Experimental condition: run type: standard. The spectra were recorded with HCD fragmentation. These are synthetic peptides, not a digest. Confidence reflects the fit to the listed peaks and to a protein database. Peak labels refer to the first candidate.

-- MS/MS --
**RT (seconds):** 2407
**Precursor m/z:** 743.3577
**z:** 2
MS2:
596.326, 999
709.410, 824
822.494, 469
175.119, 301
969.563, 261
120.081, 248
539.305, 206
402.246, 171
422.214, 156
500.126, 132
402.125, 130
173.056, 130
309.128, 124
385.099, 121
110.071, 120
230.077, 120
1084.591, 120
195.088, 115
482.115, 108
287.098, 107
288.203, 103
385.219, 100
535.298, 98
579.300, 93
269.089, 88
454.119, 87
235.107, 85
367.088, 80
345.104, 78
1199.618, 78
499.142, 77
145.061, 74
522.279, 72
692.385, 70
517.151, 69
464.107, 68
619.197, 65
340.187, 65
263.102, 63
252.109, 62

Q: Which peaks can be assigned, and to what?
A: {"H immonium": 110.071, "F immonium": 120.081, "a2": 145.061, "b2": 173.056, "y1": 175.119, "internal GH": 195.088, "internal ND": 230.077, "internal DF-CO": 235.107, "internal HN": 252.109, "internal DF": 263.102, "b3-H2O": 269.089, "b3": 287.098, "y2": 288.203, "internal GHN": 309.128, "internal NDD": 345.104, "b4-NH3": 385.099, "y3-NH3": 385.219, "b4": 402.125, "y3": 402.246, "internal LGHN": 422.214, "b5-H2O": 499.142, "b5-NH3": 500.126, "b5": 517.151, "y4-NH3": 522.279, "y4": 539.305, "y5-NH3": 579.300, "y5": 596.326, "y6-NH3": 692.385, "y6": 709.410, "y7": 822.494, "y8": 969.563, "y9": 1084.591, "y10": 1199.618}

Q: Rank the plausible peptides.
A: DGNDDFLLGHNLR - 99%

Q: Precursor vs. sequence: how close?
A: Computed m/z 743.3577, giving 0.0 ppm error.

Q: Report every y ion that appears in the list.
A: y1, y2, y3, y4, y5, y6, y7, y8, y9 and y10.

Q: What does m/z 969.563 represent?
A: Ion: y8. m/z: 969.563. Corresponds to the last 8 residues (FLLGHNLR), charge 1+.

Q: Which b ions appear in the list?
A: b2, b3, b4 and b5.